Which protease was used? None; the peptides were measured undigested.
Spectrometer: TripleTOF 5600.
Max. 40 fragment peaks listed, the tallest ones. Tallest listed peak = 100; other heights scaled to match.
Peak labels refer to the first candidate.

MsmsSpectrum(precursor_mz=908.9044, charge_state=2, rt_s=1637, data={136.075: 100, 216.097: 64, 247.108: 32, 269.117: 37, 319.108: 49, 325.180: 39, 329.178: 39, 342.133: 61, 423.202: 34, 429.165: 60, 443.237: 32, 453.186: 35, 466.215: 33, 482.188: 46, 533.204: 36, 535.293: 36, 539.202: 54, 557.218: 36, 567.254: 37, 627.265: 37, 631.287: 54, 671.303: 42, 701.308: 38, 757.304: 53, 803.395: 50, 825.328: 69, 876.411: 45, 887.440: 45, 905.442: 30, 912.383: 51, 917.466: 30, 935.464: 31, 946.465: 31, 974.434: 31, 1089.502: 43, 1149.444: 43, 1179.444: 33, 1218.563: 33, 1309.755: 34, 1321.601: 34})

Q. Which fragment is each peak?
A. 269.117 y2 +YS; 825.328 y8; 912.383 y9 +S; 216.097 b2 +SQ; 329.178 b3 +L; 443.237 b4 +N; 905.442 b8; 1089.502 b10 +SP; 1218.563 b11 +E; 887.440 b8-H2O; 974.434 b9-H2O; 342.133 internal PED; 429.165 internal SPED; 557.218 internal PEDAGS; 136.075 imm. Y

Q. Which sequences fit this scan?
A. SQLNFDSISPEDAGSYS
Reliability: 99%
Lower-ranked matches: n/a